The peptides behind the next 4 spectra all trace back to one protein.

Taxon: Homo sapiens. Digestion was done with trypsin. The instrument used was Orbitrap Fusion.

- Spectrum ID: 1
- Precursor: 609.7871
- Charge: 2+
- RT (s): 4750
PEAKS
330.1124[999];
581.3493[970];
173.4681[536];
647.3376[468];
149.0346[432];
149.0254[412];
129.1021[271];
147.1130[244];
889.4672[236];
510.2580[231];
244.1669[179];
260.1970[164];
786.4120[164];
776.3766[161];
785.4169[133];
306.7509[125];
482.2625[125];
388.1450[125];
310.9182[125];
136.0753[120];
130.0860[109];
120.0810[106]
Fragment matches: 129.1021 = y1-H2O, 130.0860 = y1-NH3, 147.1130 = y1, 260.1970 = y2, 330.1124 = b3, 388.1450 = int NASD, 647.3376 = y6, 776.3766 = y7, 889.4672 = y8
Top hit: (pyro)-QAM(ox)LENASDIK - confident

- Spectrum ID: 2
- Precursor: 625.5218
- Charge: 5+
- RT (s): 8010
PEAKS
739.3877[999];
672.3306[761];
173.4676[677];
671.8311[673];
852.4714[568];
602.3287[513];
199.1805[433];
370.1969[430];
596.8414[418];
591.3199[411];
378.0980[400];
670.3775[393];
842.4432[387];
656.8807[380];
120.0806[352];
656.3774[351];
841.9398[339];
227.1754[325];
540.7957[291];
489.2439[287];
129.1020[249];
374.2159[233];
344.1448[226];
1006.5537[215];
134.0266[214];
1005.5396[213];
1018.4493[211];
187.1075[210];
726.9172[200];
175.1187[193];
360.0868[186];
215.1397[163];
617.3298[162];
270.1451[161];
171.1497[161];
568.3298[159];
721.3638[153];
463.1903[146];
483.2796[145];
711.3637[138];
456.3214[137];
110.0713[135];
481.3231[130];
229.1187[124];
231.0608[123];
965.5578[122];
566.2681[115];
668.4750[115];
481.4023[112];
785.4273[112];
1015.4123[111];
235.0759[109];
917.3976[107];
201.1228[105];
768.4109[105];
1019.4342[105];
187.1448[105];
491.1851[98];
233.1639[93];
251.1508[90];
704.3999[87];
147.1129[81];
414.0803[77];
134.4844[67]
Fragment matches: 110.0713 = immonium H, 120.0806 = immonium F, 175.1187 = y1, 187.1075 = int VS, 187.1448 = int TL-CO, 199.1805 = int LL-CO, 201.1228 = int LD-CO, 215.1397 = int TL, 227.1754 = int LL, 229.1187 = int LD, 231.0608 = int DD, 251.1508 = int IH, 344.1448 = int LDD, 360.0868 = int C(cm)TD-H2O, 370.1969 = y6 2+, 374.2159 = y3, 378.0980 = int C(cm)TD, 456.3214 = b4, 483.2796 = y8 2+, 489.2439 = y4, 491.1851 = int C(cm)TDI, 540.7957 = y9 2+, 568.3298 = b10 2+, 591.3199 = y10 2+, 596.8414 = b11 2+, 602.3287 = y5, 668.4750 = b6, 670.3775 = b12 2+, 671.8311 = y11 2+, 672.3306 = y11 2+ 13C, 721.3638 = y12 2+, 726.9172 = b13 2+, 739.3877 = y6, 841.9398 = b15 2+, 842.4432 = b15 2+ 13C, 852.4714 = y7, 965.5578 = y8
Top hit: KTLLIVSHDQGFLDDVC(cm)TDIIHLDAQR - confident

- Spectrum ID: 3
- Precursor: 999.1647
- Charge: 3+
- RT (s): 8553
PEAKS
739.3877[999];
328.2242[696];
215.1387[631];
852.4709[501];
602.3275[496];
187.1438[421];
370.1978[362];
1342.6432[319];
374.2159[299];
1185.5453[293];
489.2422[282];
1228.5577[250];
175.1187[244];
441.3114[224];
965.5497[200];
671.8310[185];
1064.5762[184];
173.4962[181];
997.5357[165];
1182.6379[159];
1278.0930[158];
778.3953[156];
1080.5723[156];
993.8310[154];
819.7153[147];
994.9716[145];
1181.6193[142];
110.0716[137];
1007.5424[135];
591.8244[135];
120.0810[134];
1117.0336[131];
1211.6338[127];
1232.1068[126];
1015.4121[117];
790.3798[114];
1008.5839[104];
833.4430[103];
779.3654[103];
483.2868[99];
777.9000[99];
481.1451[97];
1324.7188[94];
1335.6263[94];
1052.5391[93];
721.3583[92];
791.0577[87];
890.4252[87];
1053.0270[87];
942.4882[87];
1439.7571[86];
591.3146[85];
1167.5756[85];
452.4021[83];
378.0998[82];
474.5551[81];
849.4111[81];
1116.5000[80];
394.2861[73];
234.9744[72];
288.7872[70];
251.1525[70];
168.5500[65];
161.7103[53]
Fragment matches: 110.0716 = immonium H, 120.0810 = immonium F, 175.1187 = y1, 187.1438 = a2, 215.1387 = b2, 251.1525 = int IH, 328.2242 = b3, 370.1978 = y6 2+, 374.2159 = y3, 378.0998 = int C(cm)TD, 441.3114 = b4, 483.2868 = y8 2+, 489.2422 = y4, 591.3146 = y10 2+, 602.3275 = y5, 671.8310 = y11 2+, 721.3583 = y12 2+, 739.3877 = y6, 777.9000 = b14 2+, 778.3953 = b14 2+ 13C, 852.4709 = y7, 965.5497 = y8, 994.9716 = y17 2+, 1007.5424 = b9, 1064.5762 = b10, 1080.5723 = y9, 1116.5000 = y19 2+, 1181.6193 = y10, 1211.6338 = b11, 1228.5577 = y21 2+, 1278.0930 = y22 2+, 1324.7188 = b12, 1342.6432 = y11, 1439.7571 = b13
Top hit: TLLIVSHDQGFLDDVC(cm)TDIIHLDAQR - confident

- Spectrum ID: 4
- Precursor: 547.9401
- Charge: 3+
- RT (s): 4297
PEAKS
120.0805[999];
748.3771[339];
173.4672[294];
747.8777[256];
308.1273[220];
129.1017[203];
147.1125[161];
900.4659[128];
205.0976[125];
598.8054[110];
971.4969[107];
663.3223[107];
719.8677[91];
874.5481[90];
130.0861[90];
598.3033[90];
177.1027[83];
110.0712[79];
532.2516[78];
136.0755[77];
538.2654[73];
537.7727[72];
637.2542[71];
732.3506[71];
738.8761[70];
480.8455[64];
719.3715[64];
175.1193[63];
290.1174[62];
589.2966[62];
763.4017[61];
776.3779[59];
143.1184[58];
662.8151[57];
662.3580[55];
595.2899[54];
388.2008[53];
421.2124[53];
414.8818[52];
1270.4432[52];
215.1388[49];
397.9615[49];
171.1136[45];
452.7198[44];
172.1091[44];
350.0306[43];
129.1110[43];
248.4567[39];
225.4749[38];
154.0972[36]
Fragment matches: 110.0712 = immonium H, 120.0805 = immonium F, 129.1017 = y1-H2O, 130.0861 = y1-NH3, 143.1184 = int GL-CO, 147.1125 = y1, 171.1136 = int GL, 177.1027 = a2, 205.0976 = b2, 215.1388 = int TI, 290.1174 = y2-H2O, 308.1273 = y2, 421.2124 = y3, 532.2516 = y4-NH3, 538.2654 = b10-H2O 2+, 589.2966 = y10-H2O 2+, 598.3033 = y10 2+, 598.8054 = y10 2+ 13C, 662.3580 = y5, 662.8151 = y11 2+, 719.3715 = y12 2+, 719.8677 = y12 2+ 13C, 738.8761 = y13-H2O 2+, 747.8777 = y13 2+, 748.3771 = y13 2+ 13C, 763.4017 = y6, 900.4659 = y7, 971.4969 = y8
Top hit: FGLESHAHTIQIC(cm)K - confident

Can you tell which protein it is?
ATP-binding cassette sub-family F member 1 (ABCF1, Q8NE71).

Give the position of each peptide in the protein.
QAMLENASDIK (295-305), KTLLIVSHDQGFLDDVCTDIIHLDAQR (499-525), TLLIVSHDQGFLDDVCTDIIHLDAQR (500-525), FGLESHAHTIQICK (729-742).

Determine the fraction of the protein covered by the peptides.
6% of the protein: 52 of 845 residues.